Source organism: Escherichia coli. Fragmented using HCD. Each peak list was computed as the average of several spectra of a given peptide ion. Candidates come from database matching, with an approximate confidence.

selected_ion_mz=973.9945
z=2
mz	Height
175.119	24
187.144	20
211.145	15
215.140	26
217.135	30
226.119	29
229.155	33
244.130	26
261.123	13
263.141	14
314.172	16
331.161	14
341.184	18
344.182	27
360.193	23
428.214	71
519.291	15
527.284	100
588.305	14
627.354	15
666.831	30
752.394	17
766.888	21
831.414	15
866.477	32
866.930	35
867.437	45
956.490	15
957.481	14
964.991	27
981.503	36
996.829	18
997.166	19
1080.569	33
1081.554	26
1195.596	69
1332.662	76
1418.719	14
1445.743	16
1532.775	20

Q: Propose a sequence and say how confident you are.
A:
* TLAESLHDVDFTVATTAR (prob. 0.99)

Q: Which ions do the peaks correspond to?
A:
y1: 175.119
a2: 187.144
b2: 215.140
LAE internal: 314.172
y5: 519.291
y12²⁺: 666.831
b7: 752.394
y14²⁺: 766.888
y15²⁺: 831.414
y8: 866.477
y16²⁺: 866.930
b8: 867.437
precursor-H2O²⁺: 964.991
y9: 981.503
y10: 1080.569
y10+i: 1081.554
y11: 1195.596
y12: 1332.662
y13: 1445.743
y14: 1532.775